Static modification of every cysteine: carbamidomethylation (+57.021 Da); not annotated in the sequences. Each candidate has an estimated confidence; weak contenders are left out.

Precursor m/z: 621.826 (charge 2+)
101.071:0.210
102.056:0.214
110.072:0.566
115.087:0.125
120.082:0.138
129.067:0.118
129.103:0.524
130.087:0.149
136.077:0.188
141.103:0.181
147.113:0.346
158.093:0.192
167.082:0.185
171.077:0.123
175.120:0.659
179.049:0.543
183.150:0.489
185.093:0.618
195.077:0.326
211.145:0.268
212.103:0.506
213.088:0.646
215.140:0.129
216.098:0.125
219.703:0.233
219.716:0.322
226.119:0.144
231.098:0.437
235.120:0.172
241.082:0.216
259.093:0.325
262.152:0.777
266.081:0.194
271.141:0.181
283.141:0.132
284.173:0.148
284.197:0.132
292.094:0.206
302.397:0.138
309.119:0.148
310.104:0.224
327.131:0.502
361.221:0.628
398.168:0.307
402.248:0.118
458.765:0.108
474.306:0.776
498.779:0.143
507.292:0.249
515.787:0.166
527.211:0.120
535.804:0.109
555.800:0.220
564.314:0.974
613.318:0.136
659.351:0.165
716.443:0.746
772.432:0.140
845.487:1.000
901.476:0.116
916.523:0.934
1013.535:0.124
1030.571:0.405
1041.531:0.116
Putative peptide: DPNAEK[+114.0429]LVSR - 99%
Mods: a diglycine remnant of ubiquitin on K6 | Share of listed intensity explained: 58% | Cleavages seen: 9 of 9 | Protein match: Little elongation complex subunit 2 (ICE2, Q659A1) | Position in protein: 266-275 | Species: Homo sapiens | Neutral mass: 1241.637 Da | Residues whose order the peaks leave open: none
Fragment assignments: 102.056 (imm. E), 158.093 (y1-NH3), 175.120 (y1), 185.093 (a2), 195.077 (b2-H2O), 212.103 (int PN), 213.088 (b2), 262.152 (y2), 283.141 (int PNA), 309.119 (b3-H2O), 310.104 (b3-NH3), 327.131 (b3), 361.221 (y3), 398.168 (b4), 458.765 (y7²⁺), 474.306 (y4), 515.787 (y8²⁺), 527.211 (b5), 555.800 (y9-NH3²⁺), 564.314 (y9²⁺), 613.318 (p-NH3²⁺), 716.443 (y5), 845.487 (y6), 916.523 (y7), 1013.535 (y8-NH3), 1030.571 (y8)

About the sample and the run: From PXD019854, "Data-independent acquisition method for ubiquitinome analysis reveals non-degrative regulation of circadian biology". Sample: Homo sapiens. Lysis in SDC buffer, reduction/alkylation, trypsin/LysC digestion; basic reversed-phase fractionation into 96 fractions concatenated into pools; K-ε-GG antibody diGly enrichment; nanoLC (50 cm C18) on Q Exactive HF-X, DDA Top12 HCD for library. Recorded for this sample: strain: U2OS; material: cells; treatment: MG132 (proteasome inhibitor); dose: 10 µM; time: 4 h; medium: DMEM with 10% fetal bovine serum; extract: diGly (K-ε-GG) antibody enrichment; fraction: pool P1. Protease for the digest: trypsin. Fragmentation = HCD.